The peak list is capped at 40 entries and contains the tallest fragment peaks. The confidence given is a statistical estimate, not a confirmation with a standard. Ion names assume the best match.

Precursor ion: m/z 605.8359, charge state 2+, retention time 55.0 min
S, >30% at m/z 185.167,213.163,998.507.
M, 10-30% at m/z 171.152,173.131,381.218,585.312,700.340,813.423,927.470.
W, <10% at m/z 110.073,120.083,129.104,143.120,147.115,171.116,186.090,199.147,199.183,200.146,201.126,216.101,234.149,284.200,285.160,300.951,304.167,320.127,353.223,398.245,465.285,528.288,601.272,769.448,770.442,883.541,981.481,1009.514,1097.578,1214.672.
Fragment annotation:
147.115 → y(1)
234.149 → y(2)
381.218 → y(3)
528.288 → y(4)
585.312 → y(5)
700.340 → y(6)
813.423 → y(7)
927.470 → y(8)
998.507 → y(9)
1097.578 → y(10)
213.163 → b(2)
284.200 → b(3)
398.245 → b(4)
129.104 → y(1)-H2O
981.481 → y(9)-NH3
185.167 → a(2)
143.120 → VA-CO internal
171.116 → VA internal
186.090 → AN internal
285.160 → VAN internal
320.127 → DGF internal
120.083 → imm(F)
Assignment: IVANIDGFFSK, 99%
Modifications: none
Calculated mass: 1209.6394 Da
Error: +14.8 ppm
Cleavages seen: 10 of 10
Protein match: Coenzyme A biosynthesis bifunctional protein CoaBC (coaBC, A0A2X0R907)
Residues: 170-180
Taxon: Brochothrix thermosphacta
Order not fixed by the main ion series: none

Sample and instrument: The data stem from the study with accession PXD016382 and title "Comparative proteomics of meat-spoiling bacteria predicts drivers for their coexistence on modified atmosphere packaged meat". Experimental condition: material: bacterial cells; medium: meat simulation medium; time: exponential growth phase. Digestion: trypsin. Acquired on Q Exactive HF-X with HCD.